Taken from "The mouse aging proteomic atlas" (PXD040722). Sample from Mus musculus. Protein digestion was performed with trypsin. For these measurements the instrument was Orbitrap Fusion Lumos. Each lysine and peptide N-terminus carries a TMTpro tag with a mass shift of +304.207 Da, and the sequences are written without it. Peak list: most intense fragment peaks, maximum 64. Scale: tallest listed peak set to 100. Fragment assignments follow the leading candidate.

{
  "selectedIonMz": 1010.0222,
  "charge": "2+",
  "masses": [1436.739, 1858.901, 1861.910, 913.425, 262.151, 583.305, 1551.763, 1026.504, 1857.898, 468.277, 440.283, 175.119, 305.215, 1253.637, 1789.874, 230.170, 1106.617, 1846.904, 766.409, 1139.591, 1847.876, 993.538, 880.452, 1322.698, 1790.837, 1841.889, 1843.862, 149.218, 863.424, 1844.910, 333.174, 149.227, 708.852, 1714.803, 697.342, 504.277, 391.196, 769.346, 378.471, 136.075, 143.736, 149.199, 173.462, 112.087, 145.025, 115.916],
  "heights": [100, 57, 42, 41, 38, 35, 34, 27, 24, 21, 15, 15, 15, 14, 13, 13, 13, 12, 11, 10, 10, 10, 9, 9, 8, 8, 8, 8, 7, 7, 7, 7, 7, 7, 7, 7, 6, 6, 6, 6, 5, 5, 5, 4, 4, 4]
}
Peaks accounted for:
112.087  immonium R-NH3
136.075  immonium Y
175.119  y1
262.151  y2
305.215  cleaved tag
391.196  y3
440.283  a1
468.277  b1
504.277  y4
583.305  b2
697.342  b4
766.409  y6
863.424  y7-NH3
880.452  y7
913.425  b6
993.538  y8
1026.504  b7
1106.617  y9
1139.591  b8
1253.637  b9
1322.698  y11
1436.739  y13
1551.763  y14
1844.910  b14
Ranking:
* YDGGSEIINYVLESR (very high)
PTMs: only the fixed ones
Molecular formula: C83[13C]7H140N20[15N]2O30
Calculated monoisotopic mass: 2018.0281 Da
Backbone bonds with an ion: 11 of 14
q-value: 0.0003
Protein's organism: Mus musculus
Observed mass: 2018.030 Da
Residues the ladder does not order: S5-E6, Y10-V11